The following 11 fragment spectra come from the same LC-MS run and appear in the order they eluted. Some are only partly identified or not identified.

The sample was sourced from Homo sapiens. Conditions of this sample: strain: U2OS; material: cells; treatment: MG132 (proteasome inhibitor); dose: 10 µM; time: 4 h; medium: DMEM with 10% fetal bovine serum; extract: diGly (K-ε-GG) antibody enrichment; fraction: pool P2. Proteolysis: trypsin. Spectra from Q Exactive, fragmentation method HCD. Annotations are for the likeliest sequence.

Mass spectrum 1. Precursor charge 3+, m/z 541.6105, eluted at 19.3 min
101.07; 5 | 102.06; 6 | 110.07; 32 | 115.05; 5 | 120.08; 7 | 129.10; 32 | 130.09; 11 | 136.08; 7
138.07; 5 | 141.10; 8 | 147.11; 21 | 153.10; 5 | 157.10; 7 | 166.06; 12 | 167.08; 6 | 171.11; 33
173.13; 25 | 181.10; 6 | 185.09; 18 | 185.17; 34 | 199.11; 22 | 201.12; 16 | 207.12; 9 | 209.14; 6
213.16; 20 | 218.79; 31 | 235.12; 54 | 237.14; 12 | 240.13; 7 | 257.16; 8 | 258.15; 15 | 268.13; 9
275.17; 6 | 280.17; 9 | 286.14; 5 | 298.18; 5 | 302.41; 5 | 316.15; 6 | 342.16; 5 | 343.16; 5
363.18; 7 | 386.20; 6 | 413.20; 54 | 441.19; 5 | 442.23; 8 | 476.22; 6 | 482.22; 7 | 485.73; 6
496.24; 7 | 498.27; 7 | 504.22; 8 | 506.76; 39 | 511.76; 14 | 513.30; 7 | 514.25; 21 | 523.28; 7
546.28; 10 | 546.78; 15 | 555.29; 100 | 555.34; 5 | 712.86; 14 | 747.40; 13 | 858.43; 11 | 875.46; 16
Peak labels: 147.11 y1 +K, 275.17 y2 +Q, 747.40 y5 +TK(gg)E, 875.46 y6 +Q, 506.76 y7(2+) +H, 555.29 y8(2+) +P, 712.86 y11(2+) +SLD, 199.11 b2 +TP, 286.14 b3 +S, 514.25 b5 +LD, 129.10 y1-H2O, 130.09 y1-NH3, 257.16 y2-H2O, 386.20 y3-H2O, 858.43 y6-NH3, 546.28 y8-H2O(2+), 546.78 y8-NH3(2+), 181.10 b2-H2O, 268.13 b3-H2O, 496.24 b5-H2O, 171.11 a2, 258.15 a3, 157.10 int PS-CO, 167.08 int PS-H2O, 173.13 int SL-CO, 185.09 int PS, 201.12 int SL, 207.12 int PH-CO, 235.12 int PH, 280.17 int PSL-H2O, 298.18 int PSL, 316.15 int SLD, 363.18 int PHQ, 413.20 int PSLD, 101.07 imm Q, 102.06 imm E, 110.07 imm H
Putative peptide: TPSLDPHQTK(gg)EQK 0.99

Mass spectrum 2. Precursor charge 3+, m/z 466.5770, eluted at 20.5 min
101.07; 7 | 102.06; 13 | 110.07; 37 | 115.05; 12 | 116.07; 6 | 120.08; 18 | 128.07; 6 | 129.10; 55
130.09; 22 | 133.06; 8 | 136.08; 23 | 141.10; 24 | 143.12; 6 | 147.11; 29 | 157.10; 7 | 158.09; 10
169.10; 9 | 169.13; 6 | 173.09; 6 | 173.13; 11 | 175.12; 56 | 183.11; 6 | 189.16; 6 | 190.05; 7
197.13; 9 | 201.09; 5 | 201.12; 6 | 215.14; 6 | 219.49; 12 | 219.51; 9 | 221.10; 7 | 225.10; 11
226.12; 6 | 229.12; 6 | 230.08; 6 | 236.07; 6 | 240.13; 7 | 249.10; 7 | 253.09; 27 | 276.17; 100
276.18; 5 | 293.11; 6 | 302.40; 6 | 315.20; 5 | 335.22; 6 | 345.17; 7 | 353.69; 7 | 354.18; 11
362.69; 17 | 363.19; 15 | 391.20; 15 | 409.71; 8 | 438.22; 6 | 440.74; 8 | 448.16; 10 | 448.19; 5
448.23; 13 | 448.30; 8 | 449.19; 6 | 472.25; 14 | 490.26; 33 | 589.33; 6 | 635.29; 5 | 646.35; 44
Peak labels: 175.12 y1 +R, 276.17 y2 +T, 391.20 y3 +D, 490.26 y4 +V, 589.33 y5 +V, 646.35 y6 +G, 253.09 b2 +DH, 158.09 y1-NH3, 472.25 y4-H2O, 635.29 b5-H2O, 225.10 a2, 129.10 int VG-CO, 157.10 int VG, 173.13 int TV-CO, 183.11 int TV-H2O, 201.12 int TV, 110.07 imm H
Putative peptide: DHGK(gg)TVGVVDTR 0.99

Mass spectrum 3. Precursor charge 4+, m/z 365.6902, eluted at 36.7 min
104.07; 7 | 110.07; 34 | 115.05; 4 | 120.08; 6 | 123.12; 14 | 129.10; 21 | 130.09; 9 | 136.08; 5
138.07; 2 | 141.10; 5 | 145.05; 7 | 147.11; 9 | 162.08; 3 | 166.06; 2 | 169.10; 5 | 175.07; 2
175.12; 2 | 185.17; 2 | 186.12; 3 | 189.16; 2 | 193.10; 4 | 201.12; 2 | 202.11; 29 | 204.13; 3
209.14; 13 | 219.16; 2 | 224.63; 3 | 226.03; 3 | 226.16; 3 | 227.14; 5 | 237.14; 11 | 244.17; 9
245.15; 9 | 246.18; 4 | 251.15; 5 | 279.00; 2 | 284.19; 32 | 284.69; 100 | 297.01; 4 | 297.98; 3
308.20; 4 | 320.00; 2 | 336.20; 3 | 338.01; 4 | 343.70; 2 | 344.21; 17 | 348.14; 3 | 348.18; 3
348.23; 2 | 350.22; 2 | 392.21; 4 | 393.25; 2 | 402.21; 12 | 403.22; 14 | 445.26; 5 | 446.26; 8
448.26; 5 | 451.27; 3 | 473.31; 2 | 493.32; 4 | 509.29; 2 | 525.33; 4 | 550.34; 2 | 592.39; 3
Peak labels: 147.11 y1 +K, 244.17 y2 +P, 129.10 y1-H2O, 130.09 y1-NH3, 226.16 y2-H2O, 227.14 y2-NH3, 201.12 a2, 110.07 imm H, 120.08 imm F
Putative peptide: IDSK(gg)C(cam)LHFTPK 0.60

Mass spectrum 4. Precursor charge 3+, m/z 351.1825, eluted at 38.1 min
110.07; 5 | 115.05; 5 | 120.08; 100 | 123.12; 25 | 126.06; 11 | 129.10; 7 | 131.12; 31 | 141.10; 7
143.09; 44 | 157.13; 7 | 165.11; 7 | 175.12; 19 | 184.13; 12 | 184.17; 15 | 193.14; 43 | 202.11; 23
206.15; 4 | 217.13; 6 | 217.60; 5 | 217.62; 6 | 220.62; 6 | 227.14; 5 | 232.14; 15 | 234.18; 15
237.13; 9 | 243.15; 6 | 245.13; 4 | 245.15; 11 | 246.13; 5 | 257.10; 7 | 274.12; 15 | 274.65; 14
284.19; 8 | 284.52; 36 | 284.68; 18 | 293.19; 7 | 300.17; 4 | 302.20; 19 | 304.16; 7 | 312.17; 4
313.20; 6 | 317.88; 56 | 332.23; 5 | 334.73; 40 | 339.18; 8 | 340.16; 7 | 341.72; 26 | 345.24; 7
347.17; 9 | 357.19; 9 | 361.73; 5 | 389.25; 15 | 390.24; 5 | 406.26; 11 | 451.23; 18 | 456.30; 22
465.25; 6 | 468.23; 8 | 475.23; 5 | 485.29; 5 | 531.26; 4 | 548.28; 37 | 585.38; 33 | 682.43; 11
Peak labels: 175.12 y1 +R, 304.16 y2 +E, 451.23 y3 +F, 548.28 y4 +P, 274.65 y4(2+), 357.19 b2 +K(gg)N, 217.60 y3-NH3(2+), 531.26 y4-NH3, 339.18 b2-H2O, 340.16 b2-NH3, 120.08 imm F
Putative peptide: K(gg)NFPFER 0.99

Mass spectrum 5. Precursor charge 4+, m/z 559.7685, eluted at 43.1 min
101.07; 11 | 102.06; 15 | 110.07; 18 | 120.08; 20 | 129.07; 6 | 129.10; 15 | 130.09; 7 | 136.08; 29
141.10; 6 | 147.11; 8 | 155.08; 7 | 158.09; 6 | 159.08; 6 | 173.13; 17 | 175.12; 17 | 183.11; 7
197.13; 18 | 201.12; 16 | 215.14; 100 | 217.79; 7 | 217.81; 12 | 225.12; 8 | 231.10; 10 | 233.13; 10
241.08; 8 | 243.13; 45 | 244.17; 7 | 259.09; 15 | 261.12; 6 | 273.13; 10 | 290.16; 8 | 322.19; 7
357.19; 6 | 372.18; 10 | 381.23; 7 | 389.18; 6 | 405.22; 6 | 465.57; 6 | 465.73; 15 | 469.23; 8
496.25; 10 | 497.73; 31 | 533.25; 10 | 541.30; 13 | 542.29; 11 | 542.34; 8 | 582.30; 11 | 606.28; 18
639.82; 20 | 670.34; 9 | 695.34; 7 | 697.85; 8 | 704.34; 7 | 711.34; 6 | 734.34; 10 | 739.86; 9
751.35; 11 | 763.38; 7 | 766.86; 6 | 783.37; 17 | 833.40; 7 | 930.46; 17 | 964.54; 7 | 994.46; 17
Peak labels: 175.12 y1 +R, 322.19 y2 +F, 469.23 y3 +M(ox), 606.28 y4 +H, 734.34 y5 +Q, 994.46 y7 +PY, 497.73 y7(2+), 533.25 y8(2+) +A, 711.34 y10(2+) +K(gg)N, 243.13 b2 +LE, 372.18 b3 +E, 158.09 y1-NH3, 405.22 y3-CH4SO, 542.29 y4-CH4SO, 670.34 y5-CH4SO, 930.46 y7-CH4SO, 465.73 y7-CH4SO(2+), 766.86 y11-NH3(2+), 225.12 b2-H2O, 215.14 a2, 173.13 int LS-CO, 183.11 int LS-H2O, 201.12 int LS, 231.10 int EE-CO, 233.13 int PY-CO, 241.08 int EE-H2O, 259.09 int EE, 261.12 int PY, 357.19 int K(gg)N, 389.18 int PYQ, 101.07 imm Q, 102.06 imm E, 110.07 imm H, 120.08 imm F, 136.08 imm Y
Putative peptide: LEELSDQK(gg)NAPYQHM(ox)FR 0.99

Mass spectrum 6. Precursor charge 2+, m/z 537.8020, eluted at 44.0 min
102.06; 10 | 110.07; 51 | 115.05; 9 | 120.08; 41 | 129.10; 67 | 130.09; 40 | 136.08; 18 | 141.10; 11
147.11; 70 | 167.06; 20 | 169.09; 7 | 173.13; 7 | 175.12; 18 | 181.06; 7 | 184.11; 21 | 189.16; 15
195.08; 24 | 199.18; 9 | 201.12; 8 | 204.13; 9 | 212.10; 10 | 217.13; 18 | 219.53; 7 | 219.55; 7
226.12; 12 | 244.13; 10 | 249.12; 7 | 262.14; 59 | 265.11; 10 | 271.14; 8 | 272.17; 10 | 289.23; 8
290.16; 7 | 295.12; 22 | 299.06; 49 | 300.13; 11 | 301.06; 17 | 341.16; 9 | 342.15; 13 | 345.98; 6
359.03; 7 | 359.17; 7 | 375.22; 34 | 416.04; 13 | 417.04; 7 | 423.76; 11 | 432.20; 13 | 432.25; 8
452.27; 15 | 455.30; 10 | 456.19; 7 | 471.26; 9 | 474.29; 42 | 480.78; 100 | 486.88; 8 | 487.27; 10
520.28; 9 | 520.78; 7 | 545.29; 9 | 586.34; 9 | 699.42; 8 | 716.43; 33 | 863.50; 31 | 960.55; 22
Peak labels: 147.11 y1 +K, 262.14 y2 +D, 375.22 y3 +L, 474.29 y4 +V, 716.43 y5 +K(gg), 863.50 y6 +F, 432.25 y6(2+), 960.55 y7 +P, 480.78 y7(2+), 212.10 b2 +NP, 359.17 b3 +F, 129.10 y1-H2O, 130.09 y1-NH3, 244.13 y2-H2O, 195.08 b2-NH3, 341.16 b3-H2O, 342.15 b3-NH3, 184.11 a2, 455.30 int K(gg)VL, 487.27 int PFK(gg), 586.34 int PFK(gg)V, 699.42 int PFK(gg)VL, 120.08 imm F
Putative peptide: NPFK(gg)VLDK 0.99

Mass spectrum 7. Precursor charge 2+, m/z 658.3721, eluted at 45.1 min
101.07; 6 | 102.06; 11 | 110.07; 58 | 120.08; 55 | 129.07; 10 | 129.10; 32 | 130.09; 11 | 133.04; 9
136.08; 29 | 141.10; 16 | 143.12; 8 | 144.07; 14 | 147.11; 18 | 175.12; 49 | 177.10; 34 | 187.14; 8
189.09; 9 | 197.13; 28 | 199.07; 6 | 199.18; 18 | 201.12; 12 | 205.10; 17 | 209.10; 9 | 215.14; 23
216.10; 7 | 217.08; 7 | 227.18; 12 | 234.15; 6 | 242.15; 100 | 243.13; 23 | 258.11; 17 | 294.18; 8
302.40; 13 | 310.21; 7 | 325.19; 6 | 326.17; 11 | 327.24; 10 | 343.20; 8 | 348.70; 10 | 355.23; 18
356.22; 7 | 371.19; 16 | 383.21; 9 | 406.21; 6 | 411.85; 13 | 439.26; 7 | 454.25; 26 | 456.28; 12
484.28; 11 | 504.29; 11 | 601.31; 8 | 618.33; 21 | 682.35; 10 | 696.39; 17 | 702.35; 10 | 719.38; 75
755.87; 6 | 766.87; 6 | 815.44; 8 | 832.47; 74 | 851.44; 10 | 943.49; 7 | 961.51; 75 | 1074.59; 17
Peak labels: 175.12 y1 +R, 504.29 y3 +SK(gg), 618.33 y4 +N, 719.38 y5 +T, 832.47 y6 +I, 961.51 y7 +E, 1074.59 y8 +L, 129.07 b2 +GA, 242.15 b3 +L, 355.23 b4 +L, 484.28 b5 +E, 601.31 y4-NH3, 702.35 y5-NH3, 815.44 y6-NH3, 943.49 y7-H2O, 101.07 a2, 327.24 a4, 456.28 a5, 187.14 int IT-CO, 197.13 int IT-H2O, 199.18 int LL-CO, 215.14 int IT, 216.10 int TN, 227.18 int LL, 243.13 int LE, 356.22 int LLE, 102.06 imm E
Putative peptide: GALLEITNSK(gg)R 0.99

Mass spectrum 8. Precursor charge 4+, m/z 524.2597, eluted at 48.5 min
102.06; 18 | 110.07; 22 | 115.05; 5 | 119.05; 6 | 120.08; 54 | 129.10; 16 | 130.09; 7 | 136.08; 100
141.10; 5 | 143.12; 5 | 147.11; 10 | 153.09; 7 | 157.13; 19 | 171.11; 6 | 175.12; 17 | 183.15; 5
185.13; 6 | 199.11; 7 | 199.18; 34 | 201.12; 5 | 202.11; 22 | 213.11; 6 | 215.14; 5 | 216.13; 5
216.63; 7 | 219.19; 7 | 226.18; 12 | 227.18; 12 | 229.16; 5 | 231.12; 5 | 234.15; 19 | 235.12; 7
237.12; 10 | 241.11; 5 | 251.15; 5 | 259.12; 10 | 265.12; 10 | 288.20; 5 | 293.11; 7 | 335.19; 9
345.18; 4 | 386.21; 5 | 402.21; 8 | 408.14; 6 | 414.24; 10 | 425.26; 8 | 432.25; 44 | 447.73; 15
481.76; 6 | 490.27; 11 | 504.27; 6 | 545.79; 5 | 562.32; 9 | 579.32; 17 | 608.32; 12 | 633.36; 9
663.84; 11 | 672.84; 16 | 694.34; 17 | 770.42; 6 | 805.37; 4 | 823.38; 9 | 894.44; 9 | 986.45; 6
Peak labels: 147.11 y1 +K, 234.15 y2 +S, 335.19 y3 +T, 432.25 y4 +P, 216.63 y4(2+), 579.32 y5 +F, 694.34 y6 +D, 823.38 y7 +E, 986.45 y8 +Y, 894.44 b7, 447.73 b7(2+), 504.27 b8(2+) +L, 129.10 y1-H2O, 130.09 y1-NH3, 216.13 y2-H2O, 414.24 y4-H2O, 805.37 y7-H2O, 545.79 b9-H2O(2+), 171.11 int PT-CO, 199.11 int PT, 215.14 int LT, 237.12 int TY-CO, 251.15 int IH, 265.12 int TY, 293.11 int YE, 408.14 int YED, 102.06 imm E, 110.07 imm H, 120.08 imm F, 136.08 imm Y
Putative peptide: GK(gg)IHETNLTYEDFPTSK 0.99

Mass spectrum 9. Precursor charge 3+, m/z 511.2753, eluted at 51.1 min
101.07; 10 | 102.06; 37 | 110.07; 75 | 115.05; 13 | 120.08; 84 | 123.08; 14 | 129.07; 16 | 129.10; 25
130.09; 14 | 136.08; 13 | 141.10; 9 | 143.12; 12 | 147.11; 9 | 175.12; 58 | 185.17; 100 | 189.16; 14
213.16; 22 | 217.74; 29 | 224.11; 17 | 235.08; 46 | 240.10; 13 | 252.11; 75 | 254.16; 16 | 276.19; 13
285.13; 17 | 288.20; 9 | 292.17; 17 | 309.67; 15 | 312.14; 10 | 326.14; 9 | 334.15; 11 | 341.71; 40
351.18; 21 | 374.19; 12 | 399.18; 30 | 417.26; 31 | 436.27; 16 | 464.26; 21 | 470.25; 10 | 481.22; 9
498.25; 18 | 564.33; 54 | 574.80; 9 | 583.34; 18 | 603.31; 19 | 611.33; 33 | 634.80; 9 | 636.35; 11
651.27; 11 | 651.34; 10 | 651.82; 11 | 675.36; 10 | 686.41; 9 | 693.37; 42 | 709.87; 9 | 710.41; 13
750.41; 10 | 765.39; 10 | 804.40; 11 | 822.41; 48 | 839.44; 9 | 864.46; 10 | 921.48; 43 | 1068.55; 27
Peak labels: 175.12 y1 +R, 417.26 y2 +K(gg), 564.33 y3 +F, 693.37 y4 +E, 822.41 y5 +E, 921.48 y6 +V, 1068.55 y7 +F, 603.31 y8(2+) +H, 213.16 b2 +LV, 464.26 b4 +NH, 611.33 b5 +F, 710.41 b6 +V, 839.44 b7 +E, 675.36 y4-H2O, 804.40 y5-H2O, 651.82 y9-NH3(2+), 185.17 a2, 436.27 a4, 583.34 a5, 224.11 int NH-CO, 252.11 int NH, 285.13 int HF, 351.18 int VNH, 399.18 int NHF, 498.25 int VNHF, 102.06 imm E, 110.07 imm H, 120.08 imm F
Putative peptide: LVNHFVEEFK(gg)R 0.99

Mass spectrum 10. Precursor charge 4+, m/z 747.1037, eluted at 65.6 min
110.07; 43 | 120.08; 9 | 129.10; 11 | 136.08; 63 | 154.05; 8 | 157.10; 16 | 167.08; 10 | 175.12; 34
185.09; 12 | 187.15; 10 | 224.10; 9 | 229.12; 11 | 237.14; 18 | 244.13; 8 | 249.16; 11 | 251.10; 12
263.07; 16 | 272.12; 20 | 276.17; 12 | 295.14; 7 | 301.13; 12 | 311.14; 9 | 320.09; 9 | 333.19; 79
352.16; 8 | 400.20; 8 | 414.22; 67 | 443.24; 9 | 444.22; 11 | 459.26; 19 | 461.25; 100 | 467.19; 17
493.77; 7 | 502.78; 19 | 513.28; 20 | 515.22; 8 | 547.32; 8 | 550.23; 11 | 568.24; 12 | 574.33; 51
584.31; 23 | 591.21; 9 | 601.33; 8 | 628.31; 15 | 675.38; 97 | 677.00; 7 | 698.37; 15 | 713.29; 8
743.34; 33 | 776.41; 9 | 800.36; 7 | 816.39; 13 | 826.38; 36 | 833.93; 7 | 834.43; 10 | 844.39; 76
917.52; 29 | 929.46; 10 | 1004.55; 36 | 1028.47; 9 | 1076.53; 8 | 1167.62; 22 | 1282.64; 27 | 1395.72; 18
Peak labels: 175.12 y1 +R, 276.17 y2 +T, 333.19 y3 +G, 461.25 y4 +Q, 574.33 y5 +I, 675.38 y6 +T, 917.52 y7 +K(gg), 459.26 y7(2+), 1004.55 y8 +S, 502.78 y8(2+), 1167.62 y9 +Y, 584.31 y9(2+), 1282.64 y10 +D, 1395.72 y11 +L, 698.37 y11(2+), 776.41 y13(2+) +GV, 833.93 y14(2+) +D, 414.22 b3 +IYH, 513.28 b4 +V, 628.31 b5 +D, 743.34 b6 +D, 844.39 b7 +T, 1028.47 b9 +PS, 443.24 y4-H2O, 444.22 y4-NH3, 493.77 y8-H2O(2+), 826.38 b7-H2O, 249.16 a2, 816.39 a7, 129.10 int GV-CO, 157.10 int GV, 167.08 int PS-H2O, 185.09 int PS, 229.12 int LD, 237.14 int HV, 251.10 int YS, 263.07 int M(ox)D, 272.12 int DGV, 301.13 int YH, 320.09 int M(ox)DG, 352.16 int HVD, 400.20 int YHV, 467.19 int HVDD, 515.22 int YHVD, 591.21 int PSGSM(ox)D, 110.07 imm H, 136.08 imm Y, 834.43 y14(2+) isotope
Putative peptide: IYHVDDTPSGSM(ox)DGVLDYSK(gg)TIQGTR 0.99

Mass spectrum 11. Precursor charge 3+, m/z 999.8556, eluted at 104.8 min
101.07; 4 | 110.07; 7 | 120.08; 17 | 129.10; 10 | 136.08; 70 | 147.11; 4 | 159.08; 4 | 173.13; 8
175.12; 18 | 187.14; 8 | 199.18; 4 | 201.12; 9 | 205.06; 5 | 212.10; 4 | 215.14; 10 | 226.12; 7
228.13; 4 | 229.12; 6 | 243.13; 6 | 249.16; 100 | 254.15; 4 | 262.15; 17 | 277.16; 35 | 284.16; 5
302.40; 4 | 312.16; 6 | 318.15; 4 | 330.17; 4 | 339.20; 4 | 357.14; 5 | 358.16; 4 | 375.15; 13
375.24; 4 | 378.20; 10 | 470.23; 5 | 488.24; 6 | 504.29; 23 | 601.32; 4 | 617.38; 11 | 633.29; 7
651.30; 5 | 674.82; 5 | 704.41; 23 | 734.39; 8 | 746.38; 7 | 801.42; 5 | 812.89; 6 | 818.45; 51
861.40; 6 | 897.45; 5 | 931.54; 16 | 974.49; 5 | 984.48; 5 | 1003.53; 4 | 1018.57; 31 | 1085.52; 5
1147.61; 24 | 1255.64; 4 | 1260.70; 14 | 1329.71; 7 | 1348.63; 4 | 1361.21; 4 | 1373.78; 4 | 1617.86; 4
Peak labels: 175.12 y1 +R, 262.15 y2 +S, 504.29 y3 +K(gg), 617.38 y4 +I, 704.41 y5 +S, 818.45 y6 +N, 931.54 y7 +I, 1018.57 y8 +S, 1147.61 y9 +E, 1260.70 y10 +L, 1373.78 y11 +I, 1617.86 y13 +ED, 1003.53 y16(2+) +M(ox)KL, 1361.21 y23(2+), 277.16 b2 +YI, 378.20 b3 +T, 651.30 b6 +GTD, 812.89 b14(2+), 801.42 y6-NH3, 633.29 b6-H2O, 746.38 b7-H2O, 974.49 b9-H2O, 249.16 a2, 159.08 int TG, 173.13 int SI-CO, 187.14 int IT-CO, 201.12 int SI, 215.14 int IT, 228.13 int IN, 229.12 int DI, 243.13 int LE, 312.16 int TDI-H2O, 330.17 int TDI, 358.16 int LED, 375.15 int TGTD, 136.08 imm Y
Putative peptide: YITGTDILDM(ox)KLEDILESINSIK(gg)SR 0.99